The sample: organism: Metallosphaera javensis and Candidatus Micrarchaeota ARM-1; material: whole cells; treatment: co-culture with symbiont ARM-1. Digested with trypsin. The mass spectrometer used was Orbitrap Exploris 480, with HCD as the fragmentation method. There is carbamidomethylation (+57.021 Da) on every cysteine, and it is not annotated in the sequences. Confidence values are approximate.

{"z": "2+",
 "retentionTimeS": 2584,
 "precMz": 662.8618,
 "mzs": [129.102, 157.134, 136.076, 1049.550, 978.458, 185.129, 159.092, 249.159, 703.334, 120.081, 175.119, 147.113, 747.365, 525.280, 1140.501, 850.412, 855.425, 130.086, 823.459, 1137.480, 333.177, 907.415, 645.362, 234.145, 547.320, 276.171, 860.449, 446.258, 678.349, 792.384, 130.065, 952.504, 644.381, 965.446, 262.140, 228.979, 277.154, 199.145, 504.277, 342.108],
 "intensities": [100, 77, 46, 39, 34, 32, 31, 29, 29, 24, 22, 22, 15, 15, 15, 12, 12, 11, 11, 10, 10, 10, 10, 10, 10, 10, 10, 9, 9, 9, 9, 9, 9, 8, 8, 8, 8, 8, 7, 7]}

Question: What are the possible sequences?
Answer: KFPETFVEISK
Certainty: 99%
Runners-up: none in contention

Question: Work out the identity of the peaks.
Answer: 120.081 immonium F, 129.102 y1-H2O, 130.086 y1-NH3, 147.113 y1, 234.145 y2, 276.171 b2, 525.280 y9^2, 823.459 y7, 952.504 y8, 1049.550 y9

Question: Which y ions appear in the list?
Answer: y1, y2, y7, y8 and y9.

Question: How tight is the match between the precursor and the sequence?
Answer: theoretical_mz=662.8610; error=+1.2 ppm.

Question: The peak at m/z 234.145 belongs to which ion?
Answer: The peak at m/z 234.145 is y2: the last 2 residues (SK), charge 1+.